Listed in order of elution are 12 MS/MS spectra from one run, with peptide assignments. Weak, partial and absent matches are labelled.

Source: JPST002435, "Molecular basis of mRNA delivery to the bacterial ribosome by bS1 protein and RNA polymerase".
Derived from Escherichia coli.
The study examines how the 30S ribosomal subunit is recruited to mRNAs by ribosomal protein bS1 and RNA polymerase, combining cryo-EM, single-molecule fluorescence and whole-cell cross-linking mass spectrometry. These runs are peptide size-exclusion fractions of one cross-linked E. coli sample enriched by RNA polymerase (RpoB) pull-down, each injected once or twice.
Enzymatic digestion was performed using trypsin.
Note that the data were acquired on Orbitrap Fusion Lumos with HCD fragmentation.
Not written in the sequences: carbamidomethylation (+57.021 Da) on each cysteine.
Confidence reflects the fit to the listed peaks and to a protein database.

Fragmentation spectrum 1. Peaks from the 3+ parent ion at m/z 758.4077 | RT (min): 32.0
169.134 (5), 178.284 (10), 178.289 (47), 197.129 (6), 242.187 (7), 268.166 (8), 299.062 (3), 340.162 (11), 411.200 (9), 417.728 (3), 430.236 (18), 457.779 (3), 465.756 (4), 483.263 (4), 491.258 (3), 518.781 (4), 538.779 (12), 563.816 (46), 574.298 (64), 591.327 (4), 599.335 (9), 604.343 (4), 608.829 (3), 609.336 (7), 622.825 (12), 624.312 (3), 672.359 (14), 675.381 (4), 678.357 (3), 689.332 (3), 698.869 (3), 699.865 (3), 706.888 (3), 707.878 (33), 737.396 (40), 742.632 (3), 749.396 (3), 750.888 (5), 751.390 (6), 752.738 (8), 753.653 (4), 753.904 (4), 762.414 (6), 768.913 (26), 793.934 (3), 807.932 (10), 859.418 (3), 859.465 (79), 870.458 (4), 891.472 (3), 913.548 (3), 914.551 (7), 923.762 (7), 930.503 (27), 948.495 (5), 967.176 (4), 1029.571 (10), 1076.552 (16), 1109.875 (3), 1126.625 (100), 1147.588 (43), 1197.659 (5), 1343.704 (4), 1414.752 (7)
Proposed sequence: ISHASLQPGGQAPVAPSALSAGTR
Probability: 0.99
Elemental formula: C97H161N31O32; Error: +3.9 ppm; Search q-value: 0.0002
Peak labels: y5 (491.258); y6 (604.343); y7 (675.381); y8 (762.414); y9 (859.465); y9^2+ (430.236); y10 (930.503); y10^2+ (465.756); y11 (1029.571); y12 (1126.625); y12^2+ (563.816); y13 (1197.659); y13^2+ (599.335); y17^2+ (768.913); b6 (609.336); b7 (737.396); b8^2+ (417.728); b9 (891.472); b10 (948.495); b11 (1076.552); b11^2+ (538.779); b12 (1147.588); b12^2+ (574.298); b13^2+ (622.825); b14 (1343.704); b14^2+ (672.359); b15 (1414.752); b15^2+ (707.878); b6-H2O (591.327); b15-H2O^2+ (698.869); prec-NH3^3+ (752.738); int PV-CO (169.134); int PV (197.129); int APV (268.166); int QPGG (340.162); int PGGQA (411.200)

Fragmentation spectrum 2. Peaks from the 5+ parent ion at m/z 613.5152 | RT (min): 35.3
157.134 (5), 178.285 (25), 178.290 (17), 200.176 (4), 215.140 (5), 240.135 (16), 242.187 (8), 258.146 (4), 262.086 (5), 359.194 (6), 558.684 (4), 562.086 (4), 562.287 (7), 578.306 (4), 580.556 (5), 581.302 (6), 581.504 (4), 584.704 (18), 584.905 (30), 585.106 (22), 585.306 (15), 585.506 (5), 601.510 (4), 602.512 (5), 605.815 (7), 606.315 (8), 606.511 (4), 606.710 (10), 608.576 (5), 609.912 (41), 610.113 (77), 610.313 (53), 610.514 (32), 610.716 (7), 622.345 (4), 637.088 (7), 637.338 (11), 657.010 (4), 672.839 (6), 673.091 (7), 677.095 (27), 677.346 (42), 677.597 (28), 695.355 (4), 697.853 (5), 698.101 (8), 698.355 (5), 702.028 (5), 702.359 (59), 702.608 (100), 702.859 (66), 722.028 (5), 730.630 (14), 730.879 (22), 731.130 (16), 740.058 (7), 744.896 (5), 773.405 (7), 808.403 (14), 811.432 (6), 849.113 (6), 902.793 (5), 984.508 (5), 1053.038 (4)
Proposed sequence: GSLTCNLTIHGVQGHVAYPHLADNPVHR
Probability: 0.90
Elemental formula: C133H207N43O39S; Error: +4.5 ppm; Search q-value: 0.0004
Peak labels: y5 (622.345); y7 (808.403); y10^2+ (578.306); y12^2+ (695.355); y13^2+ (744.896); y17^3+ (637.338); y19^3+ (702.028); y21^3+ (773.405); y23^3+ (849.113); y25^5+ (562.086); y26^5+ (584.704); b3 (258.146); b4 (359.194); b3-H2O (240.135); prec-H2O^5+ (609.912); prec-NH3^5+ (610.113); y25^5+ isotope (562.287); y26^5+ isotope (584.905); y26^5+ 2nd isotope (585.106); y26^5+ 3rd isotope (585.306); prec-NH3^5+ isotope (610.313); prec-NH3^5+ 2nd isotope (610.514); prec-NH3^5+ 3rd isotope (610.716)

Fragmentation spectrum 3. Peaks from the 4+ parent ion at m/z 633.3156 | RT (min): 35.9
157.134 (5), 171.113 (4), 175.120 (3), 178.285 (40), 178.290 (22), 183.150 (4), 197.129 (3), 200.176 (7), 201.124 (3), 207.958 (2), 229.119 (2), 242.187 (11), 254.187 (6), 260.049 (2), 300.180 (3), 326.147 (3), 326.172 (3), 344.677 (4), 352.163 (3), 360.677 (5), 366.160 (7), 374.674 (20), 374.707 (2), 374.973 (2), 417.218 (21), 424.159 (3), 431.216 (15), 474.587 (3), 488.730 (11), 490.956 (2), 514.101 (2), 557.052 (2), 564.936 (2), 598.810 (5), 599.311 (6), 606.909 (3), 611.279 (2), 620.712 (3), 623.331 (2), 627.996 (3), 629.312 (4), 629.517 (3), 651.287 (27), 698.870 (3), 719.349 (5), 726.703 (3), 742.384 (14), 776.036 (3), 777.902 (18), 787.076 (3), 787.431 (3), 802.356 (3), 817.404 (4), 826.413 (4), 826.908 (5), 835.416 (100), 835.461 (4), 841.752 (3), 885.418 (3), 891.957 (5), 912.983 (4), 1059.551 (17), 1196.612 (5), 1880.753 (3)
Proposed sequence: INHGDNPLDASTVHPEAYPVVER
Probability: 0.90
Elemental formula: C110H168N32O37; Error: +3.3 ppm; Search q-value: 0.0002
Peak labels: y1 (175.120); y5^2+ (300.180); y9 (1059.551); y10 (1196.612); y10^2+ (598.810); y12^2+ (698.870); y13^2+ (742.384); y14^2+ (777.902); y15^2+ (835.416); y16^2+ (891.957); b6 (651.287); b6^2+ (326.147); b7^2+ (374.674); b8^2+ (431.216); b9^2+ (488.730); y15-H2O^2+ (826.413); y15-NH3^2+ (826.908); b7-NH3^2+ (366.160); int PV (197.129); int TV (201.124); int LD (229.119); int PLD (326.172); int NHGD (424.159); y10^2+ isotope (599.311)

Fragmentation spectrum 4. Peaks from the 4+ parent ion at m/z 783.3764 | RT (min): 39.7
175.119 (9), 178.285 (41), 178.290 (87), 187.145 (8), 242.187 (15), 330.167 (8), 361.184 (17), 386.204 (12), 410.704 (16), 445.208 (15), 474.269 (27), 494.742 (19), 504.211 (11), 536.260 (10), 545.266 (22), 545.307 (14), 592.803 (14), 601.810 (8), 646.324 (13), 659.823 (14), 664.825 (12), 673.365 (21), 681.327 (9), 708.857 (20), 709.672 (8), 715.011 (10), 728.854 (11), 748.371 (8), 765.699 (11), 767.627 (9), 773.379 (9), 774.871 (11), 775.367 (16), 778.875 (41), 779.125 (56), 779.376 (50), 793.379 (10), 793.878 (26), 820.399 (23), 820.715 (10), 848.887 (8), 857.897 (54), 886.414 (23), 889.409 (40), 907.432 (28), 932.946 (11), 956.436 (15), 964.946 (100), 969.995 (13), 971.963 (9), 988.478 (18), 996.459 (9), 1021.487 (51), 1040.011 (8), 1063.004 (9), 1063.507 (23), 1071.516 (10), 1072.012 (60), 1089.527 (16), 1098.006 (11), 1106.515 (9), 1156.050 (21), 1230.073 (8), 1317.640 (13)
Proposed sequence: KQEPYENVTLDVEEQHQGSVM(ox)QALGER
Probability: 0.99
Elemental formula: C131H208N38O49S; Error: +2.9 ppm; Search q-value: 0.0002
Peak labels: y1 (175.119); y3 (361.184); y4 (474.269); y5 (545.307); y6 (673.365); y7 (820.399); y7^2+ (410.704); y12^2+ (664.825); y13^2+ (728.854); y14^2+ (793.379); y15^2+ (857.897); y16^2+ (907.432); y17^2+ (964.946); y18^2+ (1021.487); y18^3+ (681.327); y19^2+ (1072.012); y19^3+ (715.011); b3 (386.204); b5 (646.324); b6 (775.367); b7 (889.409); b7^2+ (445.208); b8 (988.478); b8^2+ (494.742); b9 (1089.527); b9^2+ (545.266); b10^2+ (601.810); b11 (1317.640); b12^2+ (708.857); b13^2+ (773.379); b18^2+ (1063.004); b19^2+ (1106.515); b20^2+ (1156.050); b23^3+ (886.414); y15-H2O^2+ (848.887); y17-CH4SO^2+ (932.946); y17-NH3^2+ (956.436); y19-CH4SO^2+ (1040.011); b9-H2O (1071.516); b9-H2O^2+ (536.260); b10-H2O^2+ (592.803); b19-NH3^2+ (1098.006); prec-H2O^4+ (778.875); prec-NH3^4+ (779.125); int TLD (330.167); int PYEN (504.211); prec-NH3^4+ isotope (779.376)

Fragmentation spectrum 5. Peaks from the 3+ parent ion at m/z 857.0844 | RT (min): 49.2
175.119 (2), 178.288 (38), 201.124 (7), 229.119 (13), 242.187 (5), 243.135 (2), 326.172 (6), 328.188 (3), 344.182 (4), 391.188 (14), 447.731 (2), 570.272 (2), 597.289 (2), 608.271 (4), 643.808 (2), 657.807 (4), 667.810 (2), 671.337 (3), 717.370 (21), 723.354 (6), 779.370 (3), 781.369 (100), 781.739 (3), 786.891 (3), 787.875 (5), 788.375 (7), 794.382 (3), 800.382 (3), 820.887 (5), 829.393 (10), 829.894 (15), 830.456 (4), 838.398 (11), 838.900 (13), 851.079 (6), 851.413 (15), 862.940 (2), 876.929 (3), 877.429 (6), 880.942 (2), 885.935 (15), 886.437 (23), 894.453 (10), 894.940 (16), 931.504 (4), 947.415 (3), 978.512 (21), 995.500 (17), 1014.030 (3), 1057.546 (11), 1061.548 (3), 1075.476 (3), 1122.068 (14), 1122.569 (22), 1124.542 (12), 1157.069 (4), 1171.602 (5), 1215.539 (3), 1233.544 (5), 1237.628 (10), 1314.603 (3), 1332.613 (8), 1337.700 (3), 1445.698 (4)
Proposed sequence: AKEDNIEM(ox)QGTVLETLPNTM(ox)FR
Probability: 0.99
Elemental formula: C108H177N29O39S2; Error: +4.4 ppm; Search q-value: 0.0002
Peak labels: y1 (175.119); y4 (570.272); y6 (781.369); y6^2+ (391.188); y7 (894.453); y7^2+ (447.731); y8 (995.500); y9 (1124.542); y10 (1237.628); b6 (671.337); b7 (800.382); b8 (947.415); b9 (1075.476); b11 (1233.544); b12 (1332.613); b13 (1445.698); b13^2+ (723.354); b14^2+ (787.875); b15^2+ (838.398); b16^2+ (894.940); y6-CH4SO (717.370); y7-CH4SO (830.456); y7-NH3 (877.429); y8-CH4SO (931.504); y15-NH3^2+ (876.929); b11-H2O (1215.539); b11-H2O^2+ (608.271); b12-H2O (1314.603); b12-H2O^2+ (657.807); b15-H2O^2+ (829.393); b16-H2O^2+ (885.935); prec-H2O^3+ (851.079); prec-NH3^3+ (851.413); int TV (201.124); int IE (243.135); int LET-H2O (326.172); int LET (344.182); b14^2+ isotope (788.375); b15-H2O^2+ isotope (829.894); b15^2+ isotope (838.900); b16-H2O^2+ isotope (886.437)

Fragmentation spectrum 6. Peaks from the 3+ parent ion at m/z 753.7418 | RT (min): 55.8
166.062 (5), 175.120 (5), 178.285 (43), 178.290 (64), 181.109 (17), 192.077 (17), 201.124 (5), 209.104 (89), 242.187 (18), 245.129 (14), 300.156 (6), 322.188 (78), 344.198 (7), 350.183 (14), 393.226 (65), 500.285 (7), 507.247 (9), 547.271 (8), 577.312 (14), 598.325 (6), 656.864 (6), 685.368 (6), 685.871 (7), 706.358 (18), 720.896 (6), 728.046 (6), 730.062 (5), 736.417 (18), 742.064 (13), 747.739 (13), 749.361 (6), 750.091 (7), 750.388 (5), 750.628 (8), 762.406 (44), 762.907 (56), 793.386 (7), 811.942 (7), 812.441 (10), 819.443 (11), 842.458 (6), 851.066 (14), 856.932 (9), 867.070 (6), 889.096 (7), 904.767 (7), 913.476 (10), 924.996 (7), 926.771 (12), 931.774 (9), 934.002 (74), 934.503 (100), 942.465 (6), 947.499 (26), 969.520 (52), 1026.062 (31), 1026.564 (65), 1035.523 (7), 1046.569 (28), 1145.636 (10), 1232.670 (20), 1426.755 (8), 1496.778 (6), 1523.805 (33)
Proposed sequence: AHLAPFVPGHSVVQIEGMLTR
Probability: 0.99
Elemental formula: C102H163N29O27S; Error: +1.8 ppm; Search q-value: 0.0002
Peak labels: y1 (175.120); y5 (577.312); y6 (706.358); y7 (819.443); y8 (947.499); y9 (1046.569); y10 (1145.636); y11 (1232.670); y12^2+ (685.368); y13 (1426.755); y14 (1523.805); y14^2+ (762.406); y15^2+ (811.942); y17^2+ (934.002); y18^2+ (969.520); y19^2+ (1026.062); y20^3+ (730.062); b2 (209.104); b3 (322.188); b4 (393.226); b7 (736.417); b13^2+ (656.864); b14^2+ (720.896); y17-H2O^2+ (924.996); b12-H2O^2+ (598.325); a2 (181.109); prec-H2O^3+ (747.739); int PF (245.129); int IEG (300.156); int PFV (344.198); y12^2+ isotope (685.871); y14^2+ isotope (762.907); y15^2+ isotope (812.441); y17^2+ isotope (934.503); y19^2+ isotope (1026.564)

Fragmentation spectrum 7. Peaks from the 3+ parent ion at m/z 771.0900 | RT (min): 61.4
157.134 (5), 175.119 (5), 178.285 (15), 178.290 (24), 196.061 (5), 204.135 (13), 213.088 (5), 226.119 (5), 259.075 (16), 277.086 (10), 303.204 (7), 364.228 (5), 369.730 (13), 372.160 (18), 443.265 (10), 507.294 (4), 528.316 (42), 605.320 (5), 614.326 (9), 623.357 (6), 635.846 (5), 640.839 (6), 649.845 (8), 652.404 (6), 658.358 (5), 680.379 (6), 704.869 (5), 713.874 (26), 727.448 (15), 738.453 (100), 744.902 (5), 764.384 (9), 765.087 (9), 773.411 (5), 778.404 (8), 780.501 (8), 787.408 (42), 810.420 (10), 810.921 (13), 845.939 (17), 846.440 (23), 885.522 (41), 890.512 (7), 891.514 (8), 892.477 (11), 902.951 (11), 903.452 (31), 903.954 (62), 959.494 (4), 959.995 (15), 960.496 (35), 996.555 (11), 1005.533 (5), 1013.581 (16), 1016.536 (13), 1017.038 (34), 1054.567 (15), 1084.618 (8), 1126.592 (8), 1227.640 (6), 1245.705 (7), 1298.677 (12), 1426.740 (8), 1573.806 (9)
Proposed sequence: KPGLTLGIGCETAQFPLPQVGK
Probability: 0.90
Elemental formula: C104H171N27O30S; Error: +3.3 ppm; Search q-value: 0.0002
Peak labels: y2 (204.135); y3 (303.204); y5 (528.316); y7 (738.453); y7^2+ (369.730); y8 (885.522); y8^2+ (443.265); y9 (1013.581); y9^2+ (507.294); y10 (1084.618); b8 (780.501); b11 (1126.592); b12 (1227.640); b12^2+ (614.326); b13 (1298.677); b13^2+ (649.845); b14 (1426.740); b14^2+ (713.874); b15 (1573.806); b15^2+ (787.408); b17^2+ (892.477); b20^2+ (1054.567); y9-NH3 (996.555); b12-H2O^2+ (605.320); b13-H2O^2+ (640.839); b14-H2O^2+ (704.869); b15-H2O^2+ (778.404); prec-H2O^3+ (765.087); int PQ (226.119)

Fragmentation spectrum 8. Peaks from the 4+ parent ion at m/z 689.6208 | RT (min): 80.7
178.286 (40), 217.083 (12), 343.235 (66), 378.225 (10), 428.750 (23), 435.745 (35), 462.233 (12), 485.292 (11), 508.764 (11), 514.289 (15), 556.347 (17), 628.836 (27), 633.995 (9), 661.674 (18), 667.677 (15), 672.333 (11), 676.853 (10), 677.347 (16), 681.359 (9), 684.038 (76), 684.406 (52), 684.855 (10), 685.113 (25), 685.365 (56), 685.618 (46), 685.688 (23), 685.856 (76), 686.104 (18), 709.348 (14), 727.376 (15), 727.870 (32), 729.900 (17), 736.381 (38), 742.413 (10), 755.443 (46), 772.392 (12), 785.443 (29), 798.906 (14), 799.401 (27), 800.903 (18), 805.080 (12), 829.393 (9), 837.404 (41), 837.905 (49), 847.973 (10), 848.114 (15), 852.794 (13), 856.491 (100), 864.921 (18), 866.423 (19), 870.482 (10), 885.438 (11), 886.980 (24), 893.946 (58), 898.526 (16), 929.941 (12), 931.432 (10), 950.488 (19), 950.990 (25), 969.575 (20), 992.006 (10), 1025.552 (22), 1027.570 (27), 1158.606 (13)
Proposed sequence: GQKPGEGYNIQQMLEILTAQNVPVK
Probability: 0.90
Elemental formula: C121H199N33O38S; Error: +6.0 ppm; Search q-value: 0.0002
Peak labels: y3 (343.235); y5 (556.347); y6 (684.406); y7 (755.443); y7^2+ (378.225); y8 (856.491); y8^2+ (428.750); y9 (969.575); y9^2+ (485.292); b9 (931.432); b15^2+ (837.404); b16^2+ (893.946); b17^2+ (950.488); b16-NH3^2+ (885.438); b18-H2O^2+ (992.006); prec-H2O^4+ (685.113); prec-NH3^4+ (685.365); prec-NH3^4+ isotope (685.618); b15^2+ isotope (837.905); b17^2+ isotope (950.990)

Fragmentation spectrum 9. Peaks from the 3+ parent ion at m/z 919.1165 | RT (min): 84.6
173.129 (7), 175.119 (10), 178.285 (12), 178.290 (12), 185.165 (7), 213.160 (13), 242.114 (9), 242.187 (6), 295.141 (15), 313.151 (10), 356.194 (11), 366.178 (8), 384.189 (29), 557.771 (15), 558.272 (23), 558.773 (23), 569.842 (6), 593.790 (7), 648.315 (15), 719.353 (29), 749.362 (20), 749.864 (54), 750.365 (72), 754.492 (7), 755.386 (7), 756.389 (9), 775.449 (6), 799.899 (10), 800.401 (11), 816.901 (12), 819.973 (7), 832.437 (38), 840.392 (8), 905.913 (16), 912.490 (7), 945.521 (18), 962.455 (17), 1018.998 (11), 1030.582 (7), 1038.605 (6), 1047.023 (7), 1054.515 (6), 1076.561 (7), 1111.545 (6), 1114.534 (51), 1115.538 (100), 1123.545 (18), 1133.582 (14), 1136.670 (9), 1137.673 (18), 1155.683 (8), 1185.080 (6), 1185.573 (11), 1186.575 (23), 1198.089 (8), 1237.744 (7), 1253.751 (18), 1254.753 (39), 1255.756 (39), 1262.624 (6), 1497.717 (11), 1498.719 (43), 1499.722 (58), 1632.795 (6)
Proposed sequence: SLADFEFNKAPLCEGMILACEAIR
Probability: 0.99
Elemental formula: C120H191N31O37S3; Error: +3.5 ppm; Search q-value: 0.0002
Peak labels: y1 (175.119); y5 (648.315); y6 (719.353); y7 (832.437); y8 (945.521); y9 (1076.561); y10 (1133.582); y11 (1262.624); y14 (1632.795); y14^2+ (816.901); y18^2+ (1047.023); y19^2+ (1111.545); y20^2+ (1185.080); b10 (1123.545); b15^2+ (840.392); b16^2+ (905.913); b17^2+ (962.455); b18^2+ (1018.998); b19^2+ (1054.515); a2 (173.129); y20^2+ isotope (1185.573)

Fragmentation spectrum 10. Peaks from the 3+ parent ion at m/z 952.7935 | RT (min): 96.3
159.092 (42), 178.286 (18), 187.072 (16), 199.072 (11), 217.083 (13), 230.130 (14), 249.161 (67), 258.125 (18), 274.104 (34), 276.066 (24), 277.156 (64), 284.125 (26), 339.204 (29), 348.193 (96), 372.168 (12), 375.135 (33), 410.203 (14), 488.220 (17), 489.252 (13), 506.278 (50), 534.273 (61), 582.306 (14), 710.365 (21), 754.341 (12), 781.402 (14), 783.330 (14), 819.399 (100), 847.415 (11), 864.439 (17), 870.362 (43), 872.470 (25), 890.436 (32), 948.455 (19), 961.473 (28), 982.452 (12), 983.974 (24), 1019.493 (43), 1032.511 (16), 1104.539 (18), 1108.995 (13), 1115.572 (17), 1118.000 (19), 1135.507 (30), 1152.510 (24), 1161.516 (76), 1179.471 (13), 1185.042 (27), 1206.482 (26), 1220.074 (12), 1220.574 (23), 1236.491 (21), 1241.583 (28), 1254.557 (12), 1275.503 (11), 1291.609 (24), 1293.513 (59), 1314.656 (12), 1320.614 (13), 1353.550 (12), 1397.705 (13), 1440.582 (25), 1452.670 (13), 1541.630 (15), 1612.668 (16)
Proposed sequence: GNPTVEAEVHLEGGFVGMAAAPSGASTGSR
Probability: 0.60
Peak labels: y9 (819.399); y9^2+ (410.203); y10 (890.436); y11 (961.473); y12 (1032.511); y14 (1220.574); b17^2+ (847.415); b19^2+ (948.455); b20^2+ (983.974); b21^2+ (1019.493)

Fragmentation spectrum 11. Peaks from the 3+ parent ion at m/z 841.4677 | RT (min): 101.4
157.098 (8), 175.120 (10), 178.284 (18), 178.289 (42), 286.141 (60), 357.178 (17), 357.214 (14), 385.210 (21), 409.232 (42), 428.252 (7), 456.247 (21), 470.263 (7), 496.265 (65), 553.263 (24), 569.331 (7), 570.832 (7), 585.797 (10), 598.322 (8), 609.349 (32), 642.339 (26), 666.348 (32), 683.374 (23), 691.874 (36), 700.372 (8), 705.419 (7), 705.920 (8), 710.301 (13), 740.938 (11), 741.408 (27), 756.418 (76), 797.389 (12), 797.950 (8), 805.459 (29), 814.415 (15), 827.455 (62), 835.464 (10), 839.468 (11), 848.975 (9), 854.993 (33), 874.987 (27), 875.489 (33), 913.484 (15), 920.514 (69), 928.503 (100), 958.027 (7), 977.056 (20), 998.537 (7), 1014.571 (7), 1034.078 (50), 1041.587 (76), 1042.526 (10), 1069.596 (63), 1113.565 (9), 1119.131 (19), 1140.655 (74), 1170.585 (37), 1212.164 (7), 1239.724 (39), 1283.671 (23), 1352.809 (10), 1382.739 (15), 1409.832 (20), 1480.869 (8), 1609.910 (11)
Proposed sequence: VGEVANLMVEAGLVVLTAFISPHR
Probability: 0.99
Elemental formula: C114H188N30O32S; Error: +3.4 ppm; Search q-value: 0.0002
Peak labels: y1 (175.120); y3 (409.232); y4 (496.265); y5 (609.349); y6 (756.418); y7 (827.455); y8 (928.503); y9 (1041.587); y10 (1140.655); y10^2+ (570.832); y11 (1239.724); y12 (1352.809); y13 (1409.832); y13^2+ (705.419); y14 (1480.869); y14^2+ (740.938); y15 (1609.910); y15^2+ (805.459); y16^2+ (854.993); y17^2+ (920.514); y18^2+ (977.056); y19^2+ (1034.078); y20^2+ (1069.596); y21^2+ (1119.131); y23^2+ (1212.164); b2 (157.098); b3 (286.141); b4 (385.210); b5 (456.247); b7 (683.374); b8 (814.415); b9 (913.484); b10 (1042.526); b11 (1113.565); b12 (1170.585); b13 (1283.671); b14 (1382.739); b6-NH3 (553.263); b7-NH3 (666.348); b8-NH3 (797.389); a4 (357.214); a5 (428.252); prec-H2O^3+ (835.464); int GEVA (357.178); y13^2+ isotope (705.920)

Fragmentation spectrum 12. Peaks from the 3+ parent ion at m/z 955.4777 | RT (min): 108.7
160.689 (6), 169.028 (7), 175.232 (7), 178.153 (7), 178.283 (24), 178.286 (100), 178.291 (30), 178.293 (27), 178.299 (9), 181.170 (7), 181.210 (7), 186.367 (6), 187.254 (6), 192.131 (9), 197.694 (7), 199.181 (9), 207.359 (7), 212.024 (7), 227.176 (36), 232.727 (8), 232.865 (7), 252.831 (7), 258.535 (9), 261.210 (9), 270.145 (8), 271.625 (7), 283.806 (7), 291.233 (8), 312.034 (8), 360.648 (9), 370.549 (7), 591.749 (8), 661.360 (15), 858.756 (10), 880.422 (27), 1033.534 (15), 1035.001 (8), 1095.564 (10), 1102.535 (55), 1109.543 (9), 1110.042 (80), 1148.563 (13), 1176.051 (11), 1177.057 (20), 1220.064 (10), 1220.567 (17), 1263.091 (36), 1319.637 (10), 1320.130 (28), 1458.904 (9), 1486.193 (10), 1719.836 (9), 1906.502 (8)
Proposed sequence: ILLSSM(ox)PGCAVTEVEIDGVLHEYSTK
Probability: 0.90
Elemental formula: C124H202N30O43S2; Error: +4.5 ppm; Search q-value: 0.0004
Peak labels: y9 (1033.534); y10 (1148.563); y15 (1719.836); y20^2+ (1102.535); y21^2+ (1176.051); y23^2+ (1263.091); y24^2+ (1319.637); b2 (227.176); b6 (661.360); a2 (199.181); y24^2+ isotope (1320.130)